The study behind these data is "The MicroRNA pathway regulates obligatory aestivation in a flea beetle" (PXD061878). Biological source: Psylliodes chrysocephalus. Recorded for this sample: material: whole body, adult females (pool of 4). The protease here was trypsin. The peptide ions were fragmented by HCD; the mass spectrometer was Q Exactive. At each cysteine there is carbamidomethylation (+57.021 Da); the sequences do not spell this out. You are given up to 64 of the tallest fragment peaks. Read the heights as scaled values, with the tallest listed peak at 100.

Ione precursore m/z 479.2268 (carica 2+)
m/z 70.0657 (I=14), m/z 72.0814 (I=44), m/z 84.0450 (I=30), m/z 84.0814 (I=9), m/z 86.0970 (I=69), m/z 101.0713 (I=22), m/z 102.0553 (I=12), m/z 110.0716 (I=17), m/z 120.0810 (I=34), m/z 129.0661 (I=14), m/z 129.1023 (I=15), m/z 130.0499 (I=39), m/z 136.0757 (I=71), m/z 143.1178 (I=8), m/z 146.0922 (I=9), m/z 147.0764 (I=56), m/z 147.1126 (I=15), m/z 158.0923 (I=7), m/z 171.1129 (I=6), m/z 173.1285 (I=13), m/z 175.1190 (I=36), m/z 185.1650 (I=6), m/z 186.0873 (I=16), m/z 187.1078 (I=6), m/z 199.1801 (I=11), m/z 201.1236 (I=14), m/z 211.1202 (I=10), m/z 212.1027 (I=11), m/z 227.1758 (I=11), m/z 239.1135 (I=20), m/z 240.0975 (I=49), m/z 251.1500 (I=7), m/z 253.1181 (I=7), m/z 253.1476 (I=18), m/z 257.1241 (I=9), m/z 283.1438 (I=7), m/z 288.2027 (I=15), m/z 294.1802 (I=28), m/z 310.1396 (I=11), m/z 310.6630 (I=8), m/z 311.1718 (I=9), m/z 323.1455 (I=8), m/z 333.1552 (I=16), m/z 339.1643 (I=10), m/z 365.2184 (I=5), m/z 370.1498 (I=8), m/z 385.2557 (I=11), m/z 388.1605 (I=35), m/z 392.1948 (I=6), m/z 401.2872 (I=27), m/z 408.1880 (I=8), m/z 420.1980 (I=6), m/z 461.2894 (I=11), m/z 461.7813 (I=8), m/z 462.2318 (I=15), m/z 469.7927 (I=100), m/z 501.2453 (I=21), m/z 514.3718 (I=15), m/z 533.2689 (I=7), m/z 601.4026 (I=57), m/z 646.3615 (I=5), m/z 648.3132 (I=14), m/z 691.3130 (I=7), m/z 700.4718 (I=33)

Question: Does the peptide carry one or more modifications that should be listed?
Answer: No, there is none to report.

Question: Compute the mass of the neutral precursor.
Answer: 956.439 Da, the result of (m/z minus 1.00728) times 2.

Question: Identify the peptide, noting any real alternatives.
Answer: SYHIFYQ
ID confidence: fairly confident, 90%

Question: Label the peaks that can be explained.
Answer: 147.0764 -> y1, 310.1396 -> y2, 388.1605 -> b3, 501.2453 -> b4, 648.3132 -> b5, 129.0661 -> y1-H2O, 130.0499 -> y1-NH3, 370.1498 -> b3-H2O, 84.0450 -> immonium Q-NH3, 86.0970 -> immonium L/I, 101.0713 -> immonium Q, 110.0716 -> immonium H, 120.0810 -> immonium F, 136.0757 -> immonium Y

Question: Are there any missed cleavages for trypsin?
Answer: The peptide contains none.